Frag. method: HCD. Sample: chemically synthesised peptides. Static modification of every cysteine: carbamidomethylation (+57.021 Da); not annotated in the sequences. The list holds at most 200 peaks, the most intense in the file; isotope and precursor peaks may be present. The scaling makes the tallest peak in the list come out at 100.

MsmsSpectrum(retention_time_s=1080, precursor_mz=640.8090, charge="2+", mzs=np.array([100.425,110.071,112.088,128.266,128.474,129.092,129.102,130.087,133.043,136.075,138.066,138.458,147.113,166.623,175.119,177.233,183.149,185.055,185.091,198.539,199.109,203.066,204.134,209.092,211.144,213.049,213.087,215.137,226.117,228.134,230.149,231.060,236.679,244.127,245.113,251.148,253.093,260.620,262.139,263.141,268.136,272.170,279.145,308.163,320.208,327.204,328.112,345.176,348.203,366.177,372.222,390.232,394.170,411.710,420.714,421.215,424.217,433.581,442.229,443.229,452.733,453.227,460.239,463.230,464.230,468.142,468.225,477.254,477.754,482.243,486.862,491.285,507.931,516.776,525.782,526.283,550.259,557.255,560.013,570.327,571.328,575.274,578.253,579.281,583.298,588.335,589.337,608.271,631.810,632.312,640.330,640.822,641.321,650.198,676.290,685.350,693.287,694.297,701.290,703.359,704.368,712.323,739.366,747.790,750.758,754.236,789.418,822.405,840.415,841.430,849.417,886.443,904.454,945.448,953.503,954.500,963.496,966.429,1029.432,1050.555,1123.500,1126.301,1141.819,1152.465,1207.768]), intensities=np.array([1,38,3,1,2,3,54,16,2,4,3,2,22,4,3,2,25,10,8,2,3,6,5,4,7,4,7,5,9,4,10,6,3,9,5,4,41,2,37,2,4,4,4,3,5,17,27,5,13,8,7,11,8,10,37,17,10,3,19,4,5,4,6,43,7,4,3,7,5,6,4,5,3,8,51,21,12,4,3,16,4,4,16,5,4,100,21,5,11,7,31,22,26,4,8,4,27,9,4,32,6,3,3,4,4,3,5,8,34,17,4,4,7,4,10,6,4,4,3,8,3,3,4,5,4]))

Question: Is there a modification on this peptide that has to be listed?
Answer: No, there is none to report.

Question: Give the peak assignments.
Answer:
| m/z | ion |
|---|---|
| 147.113 | y1 |
| 262.139 | y2 |
| 390.232 | y3 |
| 491.285 | y4 |
| 588.335 | y5 |
| 703.359 | y6 |
| 840.415 | y7 |
| 420.714 | y7(2+) |
| 953.503 | y8 |
| 477.254 | y8(2+) |
| 1050.555 | y9 |
| 525.782 | y9(2+) |
| 583.298 | y10(2+) |
| 231.060 | b2 |
| 328.112 | b3 |
| 578.253 | b5 |
| 693.287 | b6 |
| 129.102 | y1-18 |
| 130.087 | y1-17 |
| 244.127 | y2-18 |
| 245.113 | y2-17 |
| 372.222 | y3-18 |
| 570.327 | y5-18 |
| 685.350 | y6-18 |
| 822.405 | y7-18 |
| 411.710 | y7-18(2+) |
| 516.776 | y9-18(2+) |
| 213.049 | b2-18 |
| 203.066 | a2 |
| 550.259 | a5 |
| 631.810 | p-18(2+) |
| 183.149 | int. PL-28 |
| 185.091 | int. DP-28 |
| 199.109 | int. PT |
| 211.144 | int. PL |
| 213.087 | int. DP |
| 230.149 | int. TK |
| 251.148 | int. LH |
| 253.093 | int. HD |
| 327.204 | int. PTK |
| 345.176 | int. TKD |
| 348.203 | int. PLH |
| 366.177 | int. LHD |
| 442.229 | int. DPTK |
| 463.230 | int. DPLH |
| 110.071 | immonium H |
| 263.141 | y2+i |
| 421.215 | y7(2+)+i |
| 443.229 | int. DPTK+i |
| 464.230 | int. DPLH+i |
| 477.754 | y8(2+)+i |
| 526.283 | y9(2+)+i |
| 571.328 | y5-18+i |
| 589.337 | y5+i |
| 632.312 | p-18(2+)+i |
| 694.297 | b6+i |
| 704.368 | y6+i |
| 954.500 | y8+i |

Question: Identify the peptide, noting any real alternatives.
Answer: DDPLHDPTKDK (prob. 0.99)

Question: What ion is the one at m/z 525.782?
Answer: Assignment for m/z 525.782: y9(2+), i.e. the last 9 residues (PLHDPTKDK), charge 2+.